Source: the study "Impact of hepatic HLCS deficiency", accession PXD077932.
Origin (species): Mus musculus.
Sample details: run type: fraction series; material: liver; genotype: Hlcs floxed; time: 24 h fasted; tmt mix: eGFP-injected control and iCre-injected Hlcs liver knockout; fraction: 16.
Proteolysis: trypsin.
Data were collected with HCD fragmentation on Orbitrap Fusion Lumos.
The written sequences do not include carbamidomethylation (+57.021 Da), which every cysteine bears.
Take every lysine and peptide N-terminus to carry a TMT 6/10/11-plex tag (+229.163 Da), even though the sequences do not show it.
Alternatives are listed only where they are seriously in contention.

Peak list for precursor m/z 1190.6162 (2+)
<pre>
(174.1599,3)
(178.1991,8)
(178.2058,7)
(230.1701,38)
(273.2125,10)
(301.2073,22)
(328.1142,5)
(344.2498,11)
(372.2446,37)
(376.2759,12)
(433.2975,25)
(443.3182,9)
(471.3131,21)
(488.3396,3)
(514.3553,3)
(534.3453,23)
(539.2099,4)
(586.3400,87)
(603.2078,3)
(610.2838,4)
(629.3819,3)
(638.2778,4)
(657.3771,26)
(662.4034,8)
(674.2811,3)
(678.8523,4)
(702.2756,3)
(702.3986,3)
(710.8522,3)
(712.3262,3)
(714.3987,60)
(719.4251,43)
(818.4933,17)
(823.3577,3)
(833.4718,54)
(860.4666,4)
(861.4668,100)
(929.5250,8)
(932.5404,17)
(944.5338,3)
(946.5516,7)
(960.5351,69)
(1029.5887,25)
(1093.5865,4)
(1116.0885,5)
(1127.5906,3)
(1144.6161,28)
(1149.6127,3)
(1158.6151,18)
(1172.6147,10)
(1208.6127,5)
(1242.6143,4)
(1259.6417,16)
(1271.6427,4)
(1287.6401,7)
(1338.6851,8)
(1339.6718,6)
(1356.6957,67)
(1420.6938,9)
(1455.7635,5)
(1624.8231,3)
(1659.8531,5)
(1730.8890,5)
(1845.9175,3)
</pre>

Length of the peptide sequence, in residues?
19 amino acid residues.

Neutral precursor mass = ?
2379.218 Da, from (m/z − 1.00728) × 2.

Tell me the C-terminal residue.
The residue is lysine (K).

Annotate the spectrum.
[(376.2759, "y1"), (433.2975, "y2"), (534.3453, "y3"), (662.4034, "y4"), (719.4251, "y5"), (818.4933, "y6"), (946.5516, "y7"), (1093.5865, "y8"), (1208.6127, "y9"), (1420.6938, "y11"), (710.8522, "y11^2"), (301.2073, "b1"), (372.2446, "b2"), (471.3131, "b3"), (586.3400, "b4"), (657.3771, "b5"), (714.3987, "b6"), (861.4668, "b7"), (960.5351, "b8"), (1172.6147, "b10"), (1287.6401, "b11"), (702.3986, "y5-NH3"), (929.5250, "y7-NH3"), (1029.5887, "y8-CH4SO"), (1356.6957, "y11-CH4SO"), (678.8523, "y11-CH4SO^2"), (1455.7635, "y12-CH4SO"), (1659.8531, "y14-CH4SO"), (1730.8890, "y15-CH4SO"), (1845.9175, "y16-CH4SO"), (273.2125, "a1"), (344.2498, "a2"), (443.3182, "a3"), (629.3819, "a5"), (833.4718, "a7"), (932.5404, "a8"), (1144.6161, "a10"), (1259.6417, "a11"), (1158.6151, "prec-CH4SO^2"), (328.1142, "internal PN[+0.9840]D"), (603.2078, "internal PN[+0.9840]DM[+15.9949]Q"), (702.2756, "internal PN[+0.9840]DM[+15.9949]QV"), (230.1701, "intact tag")]

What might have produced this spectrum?
* AAVDAGFVPN[+0.9840]DM[+15.9949]QVGQTGK, probability 0.98

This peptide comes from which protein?
Electron transfer flavoprotein subunit alpha, mitochondrial (Etfa, Q99LC5), residues 250 to 268.